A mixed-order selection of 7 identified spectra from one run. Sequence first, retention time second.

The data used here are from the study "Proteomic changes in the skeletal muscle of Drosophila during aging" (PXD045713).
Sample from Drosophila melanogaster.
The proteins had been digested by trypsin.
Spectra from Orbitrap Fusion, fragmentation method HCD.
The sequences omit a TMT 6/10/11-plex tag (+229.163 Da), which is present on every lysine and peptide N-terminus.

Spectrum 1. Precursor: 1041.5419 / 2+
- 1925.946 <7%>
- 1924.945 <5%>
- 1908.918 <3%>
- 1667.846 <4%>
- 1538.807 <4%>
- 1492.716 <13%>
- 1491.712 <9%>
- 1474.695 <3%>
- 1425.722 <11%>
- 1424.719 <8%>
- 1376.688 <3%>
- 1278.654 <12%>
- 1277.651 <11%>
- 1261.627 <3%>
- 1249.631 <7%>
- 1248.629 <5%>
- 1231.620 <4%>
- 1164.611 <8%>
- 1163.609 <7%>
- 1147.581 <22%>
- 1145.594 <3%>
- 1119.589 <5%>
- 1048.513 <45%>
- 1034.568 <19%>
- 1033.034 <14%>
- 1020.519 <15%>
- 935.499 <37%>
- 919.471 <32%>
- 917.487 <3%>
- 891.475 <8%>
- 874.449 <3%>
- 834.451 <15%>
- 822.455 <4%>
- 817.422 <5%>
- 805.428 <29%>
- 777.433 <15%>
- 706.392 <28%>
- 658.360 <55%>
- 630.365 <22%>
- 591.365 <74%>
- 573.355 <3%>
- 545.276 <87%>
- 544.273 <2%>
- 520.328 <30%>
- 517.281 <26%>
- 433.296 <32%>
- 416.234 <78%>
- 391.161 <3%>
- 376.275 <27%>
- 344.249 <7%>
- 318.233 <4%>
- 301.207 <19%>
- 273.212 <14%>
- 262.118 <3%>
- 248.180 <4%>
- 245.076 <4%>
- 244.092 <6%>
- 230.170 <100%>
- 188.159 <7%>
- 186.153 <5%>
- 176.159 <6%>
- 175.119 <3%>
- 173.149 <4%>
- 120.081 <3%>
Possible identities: {"ADELFNEVTQDASGK": 0.99}
Explained peaks: 120.081 -> imm F, 230.170 -> intact tag, 244.092 -> internal NE, 245.076 -> internal DE, 262.118 -> internal FN, 273.212 -> a1, 301.207 -> b1, 376.275 -> y1, 391.161 -> internal FNE, 416.234 -> b2, 433.296 -> y2, 517.281 -> a3, 520.328 -> y3, 545.276 -> b3, 573.355 -> y4-H2O, 591.365 -> y4, 630.365 -> a4, 658.360 -> b4, 706.392 -> y5, 777.433 -> a5, 805.428 -> b5, 817.422 -> y6-NH3, 834.451 -> y6, 891.475 -> a6, 917.487 -> y7-H2O, 919.471 -> b6, 935.499 -> y7, 1020.519 -> a7, 1033.034 -> precursor-NH3²⁺, 1034.568 -> y8, 1048.513 -> b7, 1119.589 -> a8, 1145.594 -> y9-H2O, 1147.581 -> b8, 1163.609 -> y9, 1164.611 -> y9 13C, 1248.629 -> b9, 1249.631 -> b9 13C, 1277.651 -> y10, 1278.654 -> y10 13C, 1376.688 -> b10, 1424.719 -> y11, 1425.722 -> y11 13C, 1474.695 -> b11-NH3, 1491.712 -> b11, 1492.716 -> b11 13C
Elution time: 90.3 minutes

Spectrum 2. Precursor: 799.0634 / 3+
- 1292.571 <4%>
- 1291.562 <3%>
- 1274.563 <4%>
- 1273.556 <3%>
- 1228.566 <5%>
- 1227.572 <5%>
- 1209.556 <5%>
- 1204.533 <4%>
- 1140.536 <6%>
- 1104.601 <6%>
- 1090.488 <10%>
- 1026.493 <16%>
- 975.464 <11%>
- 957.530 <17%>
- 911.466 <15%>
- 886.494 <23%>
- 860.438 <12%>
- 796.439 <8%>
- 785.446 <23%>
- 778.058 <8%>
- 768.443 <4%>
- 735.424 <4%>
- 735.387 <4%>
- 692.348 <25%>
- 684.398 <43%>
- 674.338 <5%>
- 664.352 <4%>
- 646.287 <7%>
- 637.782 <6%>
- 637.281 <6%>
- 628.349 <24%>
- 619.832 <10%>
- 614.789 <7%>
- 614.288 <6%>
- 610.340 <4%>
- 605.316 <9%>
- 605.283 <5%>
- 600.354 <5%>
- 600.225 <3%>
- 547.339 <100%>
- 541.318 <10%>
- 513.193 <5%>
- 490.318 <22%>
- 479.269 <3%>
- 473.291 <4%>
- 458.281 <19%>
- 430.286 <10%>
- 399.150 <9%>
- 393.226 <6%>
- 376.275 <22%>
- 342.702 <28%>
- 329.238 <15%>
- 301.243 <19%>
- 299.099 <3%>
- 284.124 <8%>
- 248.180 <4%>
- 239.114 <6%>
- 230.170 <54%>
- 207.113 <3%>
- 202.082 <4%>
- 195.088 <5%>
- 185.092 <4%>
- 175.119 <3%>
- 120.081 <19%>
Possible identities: {"VEM(+15.99)SPADDNSFATTHGNK": 0.90}
Explained peaks: 120.081 -> imm F, 185.092 -> internal SP, 195.088 -> internal HG, 202.082 -> internal NS, 230.170 -> intact tag, 239.114 -> internal TH, 284.124 -> internal PAD, 301.243 -> a1, 329.238 -> b1, 342.702 -> y4²⁺, 376.275 -> y1, 393.226 -> y5²⁺, 399.150 -> internal PADD, 430.286 -> a2, 458.281 -> b2, 473.291 -> y2-NH3, 479.269 -> y7²⁺, 490.318 -> y2, 513.193 -> internal PADDN, 541.318 -> b3-CH4SO, 547.339 -> y3, 600.225 -> internal PADDNS, 605.316 -> b3, 628.349 -> b4-CH4SO, 664.352 -> a4, 674.338 -> b4-H2O, 684.398 -> y4, 692.348 -> b4, 785.446 -> y5, 796.439 -> b6-CH4SO, 860.438 -> b6, 886.494 -> y6, 911.466 -> b7-CH4SO, 957.530 -> y7, 975.464 -> b7, 1026.493 -> b8-CH4SO, 1090.488 -> b8, 1104.601 -> y8, 1140.536 -> b9-CH4SO, 1204.533 -> b9, 1227.572 -> b10-CH4SO, 1228.566 -> b10-CH4SO 13C, 1273.556 -> b10-H2O, 1274.563 -> b10-H2O 13C, 1291.562 -> b10, 1292.571 -> b10 13C
Elution time: 37.6 minutes

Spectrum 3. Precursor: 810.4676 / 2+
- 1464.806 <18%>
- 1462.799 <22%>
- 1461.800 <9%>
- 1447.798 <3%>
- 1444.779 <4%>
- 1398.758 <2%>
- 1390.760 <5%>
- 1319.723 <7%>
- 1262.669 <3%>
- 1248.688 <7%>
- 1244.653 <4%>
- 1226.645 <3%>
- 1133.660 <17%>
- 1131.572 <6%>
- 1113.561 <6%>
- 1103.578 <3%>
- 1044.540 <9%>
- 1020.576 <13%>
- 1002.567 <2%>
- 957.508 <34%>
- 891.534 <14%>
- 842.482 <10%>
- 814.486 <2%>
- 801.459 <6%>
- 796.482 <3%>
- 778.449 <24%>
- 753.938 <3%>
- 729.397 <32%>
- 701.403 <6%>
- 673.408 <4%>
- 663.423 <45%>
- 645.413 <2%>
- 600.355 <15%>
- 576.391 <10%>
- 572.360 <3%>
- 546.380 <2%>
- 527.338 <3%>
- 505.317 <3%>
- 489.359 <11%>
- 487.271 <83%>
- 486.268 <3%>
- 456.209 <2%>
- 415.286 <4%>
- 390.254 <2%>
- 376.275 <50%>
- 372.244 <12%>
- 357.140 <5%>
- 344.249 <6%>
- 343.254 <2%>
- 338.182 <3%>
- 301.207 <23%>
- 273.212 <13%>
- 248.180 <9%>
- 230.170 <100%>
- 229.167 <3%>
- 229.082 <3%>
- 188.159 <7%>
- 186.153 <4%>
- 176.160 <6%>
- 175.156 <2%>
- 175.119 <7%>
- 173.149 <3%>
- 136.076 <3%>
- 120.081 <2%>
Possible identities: {"AADIELDSSLK": 0.99}
Explained peaks: 230.170 -> intact tag, 273.212 -> a1, 301.207 -> b1, 344.249 -> a2, 372.244 -> b2, 376.275 -> y1, 487.271 -> b3, 489.359 -> y2, 572.360 -> a4, 576.391 -> y3, 600.355 -> b4, 645.413 -> y4-H2O, 663.423 -> y4, 701.403 -> a5, 729.397 -> b5, 778.449 -> y5, 801.459 -> precursor-H2O²⁺, 814.486 -> a6, 842.482 -> b6, 891.534 -> y6, 957.508 -> b7, 1002.567 -> y7-H2O, 1020.576 -> y7, 1044.540 -> b8, 1103.578 -> a9, 1113.561 -> b9-H2O, 1131.572 -> b9, 1133.660 -> y8, 1226.645 -> b10-H2O, 1244.653 -> b10, 1248.688 -> y9, 1319.723 -> y10
Elution time: 70.2 minutes

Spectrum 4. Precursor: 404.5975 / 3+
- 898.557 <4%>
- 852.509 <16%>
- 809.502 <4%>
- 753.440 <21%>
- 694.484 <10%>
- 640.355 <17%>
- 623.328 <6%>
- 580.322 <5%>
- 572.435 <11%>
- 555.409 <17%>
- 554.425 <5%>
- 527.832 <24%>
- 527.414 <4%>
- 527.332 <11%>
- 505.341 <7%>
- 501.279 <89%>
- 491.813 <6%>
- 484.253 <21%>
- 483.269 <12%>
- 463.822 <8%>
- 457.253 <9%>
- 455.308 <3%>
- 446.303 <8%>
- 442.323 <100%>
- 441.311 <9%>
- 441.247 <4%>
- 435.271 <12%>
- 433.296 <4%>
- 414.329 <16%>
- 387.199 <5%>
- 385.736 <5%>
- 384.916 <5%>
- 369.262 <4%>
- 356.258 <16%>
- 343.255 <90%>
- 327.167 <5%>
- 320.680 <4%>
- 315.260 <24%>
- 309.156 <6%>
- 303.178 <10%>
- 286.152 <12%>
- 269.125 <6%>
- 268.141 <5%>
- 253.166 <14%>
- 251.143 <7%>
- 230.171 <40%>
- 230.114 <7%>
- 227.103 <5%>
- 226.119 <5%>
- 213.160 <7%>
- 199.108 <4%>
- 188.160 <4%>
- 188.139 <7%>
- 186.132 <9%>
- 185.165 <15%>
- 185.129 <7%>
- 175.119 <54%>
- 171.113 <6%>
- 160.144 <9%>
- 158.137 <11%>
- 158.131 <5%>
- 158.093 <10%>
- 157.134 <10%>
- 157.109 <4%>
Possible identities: {"LVIRPTQR": 0.99}
Explained peaks: 157.109 -> y1-H2O, 158.093 -> y1-NH3, 171.113 -> internal PT-CO, 175.119 -> y1, 185.165 -> internal VI-CO, 199.108 -> internal PT, 213.160 -> internal VI, 230.114 -> internal TQ, 230.171 -> intact tag, 251.143 -> y4²⁺, 286.152 -> y2-NH3, 303.178 -> y2, 309.156 -> internal PTQ-H2O, 315.260 -> a1, 320.680 -> y5-NH3²⁺, 327.167 -> internal PTQ, 343.255 -> b1, 356.258 -> b4²⁺, 369.262 -> internal VIR, 385.736 -> y6²⁺, 387.199 -> y3-NH3, 414.329 -> a2, 435.271 -> y7²⁺, 442.323 -> b2, 446.303 -> b6-H2O²⁺, 455.308 -> b6²⁺, 483.269 -> y4-H2O, 484.253 -> y4-NH3, 501.279 -> y4, 527.414 -> a3, 555.409 -> b3, 640.355 -> y5-NH3, 694.484 -> b4-NH3, 753.440 -> y6-NH3, 852.509 -> y7-NH3
Elution time: 36.5 minutes

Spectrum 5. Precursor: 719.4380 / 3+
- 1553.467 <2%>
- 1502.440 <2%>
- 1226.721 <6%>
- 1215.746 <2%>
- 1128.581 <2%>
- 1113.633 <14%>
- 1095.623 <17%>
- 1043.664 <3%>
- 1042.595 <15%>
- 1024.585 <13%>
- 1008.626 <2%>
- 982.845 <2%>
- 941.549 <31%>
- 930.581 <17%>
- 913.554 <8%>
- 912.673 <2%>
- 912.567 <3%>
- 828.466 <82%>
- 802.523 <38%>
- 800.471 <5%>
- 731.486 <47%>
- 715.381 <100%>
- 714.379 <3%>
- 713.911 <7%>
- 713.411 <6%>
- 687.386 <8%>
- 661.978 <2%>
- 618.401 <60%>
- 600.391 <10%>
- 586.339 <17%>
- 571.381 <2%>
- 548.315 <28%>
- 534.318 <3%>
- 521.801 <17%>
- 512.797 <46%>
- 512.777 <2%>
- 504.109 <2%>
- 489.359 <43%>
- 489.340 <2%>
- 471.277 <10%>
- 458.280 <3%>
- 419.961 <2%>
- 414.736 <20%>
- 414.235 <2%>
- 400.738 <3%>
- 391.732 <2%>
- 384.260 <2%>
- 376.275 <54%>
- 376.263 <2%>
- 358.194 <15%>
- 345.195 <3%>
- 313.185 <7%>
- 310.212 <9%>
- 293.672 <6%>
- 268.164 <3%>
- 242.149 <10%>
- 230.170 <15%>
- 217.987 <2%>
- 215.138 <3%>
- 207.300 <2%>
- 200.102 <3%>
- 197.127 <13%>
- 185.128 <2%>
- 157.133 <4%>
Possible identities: {"DIQEIITALQAIELK": 0.99}
Explained peaks: 157.133 -> internal AL-CO, 185.128 -> internal AL, 197.127 -> internal IT-H2O, 200.102 -> internal QA, 215.138 -> internal IT, 230.170 -> intact tag, 242.149 -> internal IQ, 313.185 -> internal ALQ, 345.195 -> b1, 376.275 -> y1, 414.235 -> internal TALQ, 458.280 -> b2, 489.359 -> y2, 586.339 -> b3, 600.391 -> y3-H2O, 618.401 -> y3, 687.386 -> a4, 715.381 -> b4, 731.486 -> y4, 800.471 -> a5, 802.523 -> y5, 828.466 -> b5, 912.567 -> y6-H2O, 913.554 -> y6-NH3, 930.581 -> y6, 941.549 -> b6, 1024.585 -> b7-H2O, 1042.595 -> b7, 1043.664 -> y7, 1095.623 -> b8-H2O, 1113.633 -> b8, 1215.746 -> y9, 1226.721 -> b9
Elution time: 146.8 minutes

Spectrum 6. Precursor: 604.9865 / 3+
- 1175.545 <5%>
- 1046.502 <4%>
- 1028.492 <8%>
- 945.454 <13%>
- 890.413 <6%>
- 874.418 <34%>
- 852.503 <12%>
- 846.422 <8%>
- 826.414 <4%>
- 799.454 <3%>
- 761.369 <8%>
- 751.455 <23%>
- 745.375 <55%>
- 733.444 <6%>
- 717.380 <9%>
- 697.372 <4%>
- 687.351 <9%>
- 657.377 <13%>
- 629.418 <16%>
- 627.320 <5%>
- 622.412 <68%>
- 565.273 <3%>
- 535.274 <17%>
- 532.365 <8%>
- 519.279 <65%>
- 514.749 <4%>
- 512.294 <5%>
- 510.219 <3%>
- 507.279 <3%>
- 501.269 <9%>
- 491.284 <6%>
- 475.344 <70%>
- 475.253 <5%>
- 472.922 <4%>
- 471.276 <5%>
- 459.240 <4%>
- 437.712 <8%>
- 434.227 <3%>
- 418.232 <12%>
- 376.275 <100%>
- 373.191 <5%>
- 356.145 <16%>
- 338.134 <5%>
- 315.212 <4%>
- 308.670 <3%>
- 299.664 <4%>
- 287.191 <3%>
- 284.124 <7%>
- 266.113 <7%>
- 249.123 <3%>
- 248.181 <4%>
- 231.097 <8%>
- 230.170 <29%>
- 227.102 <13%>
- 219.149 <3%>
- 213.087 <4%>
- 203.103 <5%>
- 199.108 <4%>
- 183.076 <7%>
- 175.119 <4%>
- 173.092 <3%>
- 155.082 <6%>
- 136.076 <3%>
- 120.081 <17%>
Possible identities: {"GM(+15.99)TPEEATEFVK": 0.90, "GMTP(+15.99)EEATEFVK": 0.05}
Explained peaks, assuming the first: 120.081 -> imm F, 155.082 -> internal AT-H2O, 173.092 -> internal AT, 199.108 -> internal TP, 203.103 -> internal TE-CO, 213.087 -> internal TE-H2O, 227.102 -> internal PE, 230.170 -> intact tag, 231.097 -> internal TE, 287.191 -> b1, 338.134 -> internal PEE-H2O, 356.145 -> internal PEE, 376.275 -> y1, 434.227 -> b2, 471.276 -> b3-CH4SO, 475.344 -> y2, 507.279 -> a3, 535.274 -> b3, 622.412 -> y3, 697.372 -> b5-CH4SO, 733.444 -> y4-H2O, 751.455 -> y4, 761.369 -> b5, 826.414 -> b6-CH4SO, 852.503 -> y5, 890.413 -> b6
Elution time: 75.0 minutes

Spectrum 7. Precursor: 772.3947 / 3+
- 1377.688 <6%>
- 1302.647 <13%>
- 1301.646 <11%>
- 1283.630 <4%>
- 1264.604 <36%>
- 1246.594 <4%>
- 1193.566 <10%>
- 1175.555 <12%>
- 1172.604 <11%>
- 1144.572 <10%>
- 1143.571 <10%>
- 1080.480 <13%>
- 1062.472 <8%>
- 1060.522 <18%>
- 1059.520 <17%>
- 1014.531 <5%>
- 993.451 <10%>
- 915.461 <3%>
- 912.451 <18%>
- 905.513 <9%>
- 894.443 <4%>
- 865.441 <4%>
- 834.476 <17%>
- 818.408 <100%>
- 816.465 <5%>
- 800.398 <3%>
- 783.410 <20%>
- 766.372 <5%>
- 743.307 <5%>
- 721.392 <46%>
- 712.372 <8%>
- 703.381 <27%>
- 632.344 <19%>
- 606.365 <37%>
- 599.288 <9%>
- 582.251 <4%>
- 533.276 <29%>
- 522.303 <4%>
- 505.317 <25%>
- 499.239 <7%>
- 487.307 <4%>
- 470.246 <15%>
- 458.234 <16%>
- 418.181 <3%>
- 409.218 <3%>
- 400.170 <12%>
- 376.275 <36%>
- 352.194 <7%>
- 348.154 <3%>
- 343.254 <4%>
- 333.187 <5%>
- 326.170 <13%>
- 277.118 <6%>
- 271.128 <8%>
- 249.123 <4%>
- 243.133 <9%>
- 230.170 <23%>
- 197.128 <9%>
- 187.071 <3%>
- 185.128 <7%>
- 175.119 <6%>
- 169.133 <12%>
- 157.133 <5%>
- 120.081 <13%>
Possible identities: {"STDVADPVELFEAIEHSAR": 0.99}
Explained peaks: 120.081 -> imm F, 157.133 -> internal AI-CO, 169.133 -> internal PV-CO, 175.119 -> y1, 185.128 -> internal AI, 187.071 -> internal AD, 197.128 -> internal PV, 230.170 -> intact tag, 243.133 -> internal EL, 249.123 -> internal FE-CO, 277.118 -> internal FE, 326.170 -> internal PVE, 333.187 -> y3, 348.154 -> internal FEA, 470.246 -> y4, 533.276 -> b3, 599.288 -> y5, 632.344 -> b4, 703.381 -> b5, 712.372 -> y6, 783.410 -> y7, 800.398 -> b6-H2O, 818.408 -> b6, 894.443 -> y8-H2O, 912.451 -> y8, 915.461 -> b7, 1014.531 -> b8, 1059.520 -> y9, 1060.522 -> y9 13C, 1143.571 -> b9, 1144.572 -> b9 13C, 1172.604 -> y10, 1283.630 -> y11-H2O, 1301.646 -> y11, 1302.647 -> y11 13C
Elution time: 131.3 minutes